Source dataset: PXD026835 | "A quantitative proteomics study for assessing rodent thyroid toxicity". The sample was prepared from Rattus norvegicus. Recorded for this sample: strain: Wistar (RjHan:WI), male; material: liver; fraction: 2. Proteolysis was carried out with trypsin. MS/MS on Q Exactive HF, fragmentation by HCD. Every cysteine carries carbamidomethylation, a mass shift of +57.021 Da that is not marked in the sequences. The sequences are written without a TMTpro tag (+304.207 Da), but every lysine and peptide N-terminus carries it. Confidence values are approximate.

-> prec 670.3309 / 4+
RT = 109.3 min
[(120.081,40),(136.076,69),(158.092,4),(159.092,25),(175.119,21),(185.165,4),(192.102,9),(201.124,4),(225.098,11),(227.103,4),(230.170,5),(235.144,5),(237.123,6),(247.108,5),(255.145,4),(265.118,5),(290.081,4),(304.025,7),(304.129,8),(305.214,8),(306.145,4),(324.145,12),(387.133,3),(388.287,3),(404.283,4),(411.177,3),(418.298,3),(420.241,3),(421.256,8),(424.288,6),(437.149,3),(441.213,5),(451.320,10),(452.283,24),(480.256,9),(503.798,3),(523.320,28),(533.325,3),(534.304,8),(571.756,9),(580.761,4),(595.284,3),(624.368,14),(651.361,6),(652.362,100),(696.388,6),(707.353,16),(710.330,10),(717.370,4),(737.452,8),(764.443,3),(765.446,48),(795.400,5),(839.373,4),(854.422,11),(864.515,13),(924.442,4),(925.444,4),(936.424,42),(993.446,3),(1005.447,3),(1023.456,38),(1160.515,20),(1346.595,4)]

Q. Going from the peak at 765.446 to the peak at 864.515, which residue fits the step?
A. The spacing of 99.069 matches valine (V), whose residue mass is 99.068.

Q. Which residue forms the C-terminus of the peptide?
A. R (arginine).

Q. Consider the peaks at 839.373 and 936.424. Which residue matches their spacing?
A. The gap equals 97.051 and corresponds to proline (P), which has a residue mass of 97.053.

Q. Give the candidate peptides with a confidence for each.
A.
  FAELVYTGFWHSPECEFVR (0.99)

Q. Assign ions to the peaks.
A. 175.12 = y1, 421.26 = y3, 710.33 = y5, 839.37 = y6, 936.42 = y7, 1023.46 = y8, 1160.52 = y9, 580.76 = y9^2, 1346.60 = y10, 452.28 = b1, 523.32 = b2, 652.36 = b3, 765.45 = b4, 864.52 = b5, 158.09 = y1-17, 1005.45 = y8-18, 571.76 = y9-18^2, 424.29 = a1, 624.37 = a3, 737.45 = a4, 225.10 = internal-HS, 227.10 = internal-PE, 237.12 = internal-YT-28, 247.11 = internal-YT-18, 265.12 = internal-YT, 290.08 = internal-EC, 306.15 = internal-TGF, 324.15 = internal-WH, 387.13 = internal-PEC, 411.18 = internal-WHS, 437.15 = internal-CEF, 120.08 = imm F, 136.08 = imm Y, 159.09 = imm W, 305.21 = intact tag

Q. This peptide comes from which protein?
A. Argininosuccinate synthase (Ass1, P09034), residues 317 to 335.